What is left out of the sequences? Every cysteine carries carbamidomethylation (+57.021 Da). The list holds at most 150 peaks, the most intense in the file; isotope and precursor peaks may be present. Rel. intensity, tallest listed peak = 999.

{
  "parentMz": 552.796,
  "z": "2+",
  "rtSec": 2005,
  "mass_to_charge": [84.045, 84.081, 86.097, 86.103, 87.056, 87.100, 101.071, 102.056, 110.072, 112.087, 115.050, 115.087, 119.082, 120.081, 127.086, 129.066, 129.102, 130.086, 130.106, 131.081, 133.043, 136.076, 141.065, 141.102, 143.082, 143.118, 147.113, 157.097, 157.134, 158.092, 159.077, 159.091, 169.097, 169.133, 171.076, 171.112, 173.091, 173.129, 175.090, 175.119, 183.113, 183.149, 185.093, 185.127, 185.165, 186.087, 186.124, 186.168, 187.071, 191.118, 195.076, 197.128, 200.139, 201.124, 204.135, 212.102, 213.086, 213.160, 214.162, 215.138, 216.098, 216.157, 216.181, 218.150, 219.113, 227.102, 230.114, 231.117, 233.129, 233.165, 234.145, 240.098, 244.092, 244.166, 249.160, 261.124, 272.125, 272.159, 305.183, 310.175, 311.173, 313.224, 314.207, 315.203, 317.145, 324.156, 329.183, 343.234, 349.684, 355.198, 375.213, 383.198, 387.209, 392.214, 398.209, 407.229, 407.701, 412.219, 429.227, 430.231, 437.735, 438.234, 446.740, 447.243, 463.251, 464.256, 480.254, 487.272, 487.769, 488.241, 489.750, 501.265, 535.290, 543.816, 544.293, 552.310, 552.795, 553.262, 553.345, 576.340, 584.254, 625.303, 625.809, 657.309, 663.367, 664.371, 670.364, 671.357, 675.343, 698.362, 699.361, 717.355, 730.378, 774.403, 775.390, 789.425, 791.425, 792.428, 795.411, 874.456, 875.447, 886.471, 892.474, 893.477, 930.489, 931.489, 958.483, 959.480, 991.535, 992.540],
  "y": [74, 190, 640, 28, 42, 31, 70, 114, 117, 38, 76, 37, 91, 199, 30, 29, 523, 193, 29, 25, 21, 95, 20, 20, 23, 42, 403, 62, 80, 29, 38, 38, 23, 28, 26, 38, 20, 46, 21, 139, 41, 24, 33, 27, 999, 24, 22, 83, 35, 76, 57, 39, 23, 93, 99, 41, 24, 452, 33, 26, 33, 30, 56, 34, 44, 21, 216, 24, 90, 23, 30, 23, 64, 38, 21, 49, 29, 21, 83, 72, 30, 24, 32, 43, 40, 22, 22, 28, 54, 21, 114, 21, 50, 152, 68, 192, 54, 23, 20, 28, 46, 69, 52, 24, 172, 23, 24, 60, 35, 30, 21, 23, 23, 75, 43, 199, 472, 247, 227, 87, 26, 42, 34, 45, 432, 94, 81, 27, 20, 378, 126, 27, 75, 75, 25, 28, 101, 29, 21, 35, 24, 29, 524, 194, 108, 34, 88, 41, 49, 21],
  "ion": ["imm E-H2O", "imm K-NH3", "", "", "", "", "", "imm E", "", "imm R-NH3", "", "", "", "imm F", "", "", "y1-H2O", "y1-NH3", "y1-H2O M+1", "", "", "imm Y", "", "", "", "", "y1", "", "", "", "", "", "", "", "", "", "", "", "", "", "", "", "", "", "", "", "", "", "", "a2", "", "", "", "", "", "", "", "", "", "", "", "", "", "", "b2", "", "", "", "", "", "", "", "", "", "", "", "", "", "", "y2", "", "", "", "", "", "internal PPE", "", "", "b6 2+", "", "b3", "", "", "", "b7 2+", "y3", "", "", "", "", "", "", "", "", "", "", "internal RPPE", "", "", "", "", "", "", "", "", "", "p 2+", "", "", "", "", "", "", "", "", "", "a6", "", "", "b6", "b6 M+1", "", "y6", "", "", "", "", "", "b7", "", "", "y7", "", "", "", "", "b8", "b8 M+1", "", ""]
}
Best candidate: AFRPPEPYK
Chance of being right: 0.98
Modifications: none
Elemental formula: C53H77N13O13
Calculated mass: 1103.5764 Da
Share of listed intensity explained: 30%
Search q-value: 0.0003
Observed mass: 1103.577 Da
Order taken from the database: A1-F2, P4-E6
Looks chimeric with: LVTQSLASTGK, charge 2, m/z 552.82; its peaks: y2 = 204.135, b2 = 213.160, y3 = 305.183, b3 = 314.207, y4 = 392.214, y5 = 463.251, y7 = 663.367, y8 = 791.425, y9 = 892.474, y10 = 991.535

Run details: Proteolysis: trypsin. Data were collected with HCD fragmentation on Q Exactive HF-X.